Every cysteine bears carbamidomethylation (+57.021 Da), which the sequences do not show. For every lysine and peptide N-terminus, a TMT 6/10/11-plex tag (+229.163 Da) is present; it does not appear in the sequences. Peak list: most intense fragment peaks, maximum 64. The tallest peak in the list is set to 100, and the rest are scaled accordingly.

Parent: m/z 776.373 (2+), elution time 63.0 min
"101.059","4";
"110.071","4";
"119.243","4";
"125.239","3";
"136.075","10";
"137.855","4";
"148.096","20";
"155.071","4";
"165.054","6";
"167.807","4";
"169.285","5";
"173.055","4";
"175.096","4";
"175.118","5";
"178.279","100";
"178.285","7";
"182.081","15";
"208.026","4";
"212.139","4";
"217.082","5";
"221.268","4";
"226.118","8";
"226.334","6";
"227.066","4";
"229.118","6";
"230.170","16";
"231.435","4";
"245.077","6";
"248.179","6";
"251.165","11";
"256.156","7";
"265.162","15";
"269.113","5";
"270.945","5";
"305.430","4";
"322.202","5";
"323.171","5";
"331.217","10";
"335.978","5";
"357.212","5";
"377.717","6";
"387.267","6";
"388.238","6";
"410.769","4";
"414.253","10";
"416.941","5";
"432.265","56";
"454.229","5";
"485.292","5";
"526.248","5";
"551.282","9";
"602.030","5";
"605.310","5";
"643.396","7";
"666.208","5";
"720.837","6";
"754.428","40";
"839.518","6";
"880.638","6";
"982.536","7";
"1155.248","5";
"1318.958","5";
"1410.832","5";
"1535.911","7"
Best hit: TTPPQLDEDGSY
ID confidence: confident
Molecular formula: C64[13C]4H103N14[15N]O26 | Calculated monoisotopic mass: 1550.7303 Da | Explained intensity: 32% | Cleavages seen: 6 of 11 | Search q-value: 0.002 | Order not fixed by the main ion series: P3-Q5, L6-D7, E8-G10
Peak assignments: 182.08 = y1 +Y; 269.11 = y2 +S; 331.22 = b1 +T; 432.27 = b2 +T; 754.43 = b5 +PPQ; 982.54 = b7 +LD; 414.25 = b2-H2O; 323.17 = internal PPQ; 454.23 = internal PQLD; 551.28 = internal PPQLD; 136.08 = imm(Y); 230.17 = tag ion

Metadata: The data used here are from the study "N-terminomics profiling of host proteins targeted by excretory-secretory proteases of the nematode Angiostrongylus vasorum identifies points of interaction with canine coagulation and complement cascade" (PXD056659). Organisms in this study: Canis lupus familiaris and Angiostrongylus vasorum. Sample details: material: plasma (citrate); health: healthy; tmt channels: Angiostrongylus vasorum ESP-treated and PBS control, 5 dogs each; extract: post-polymer N-terminal peptides (TAILS). Proteolysis was carried out with trypsin. Instrument = Orbitrap Fusion Lumos; fragmentation = HCD.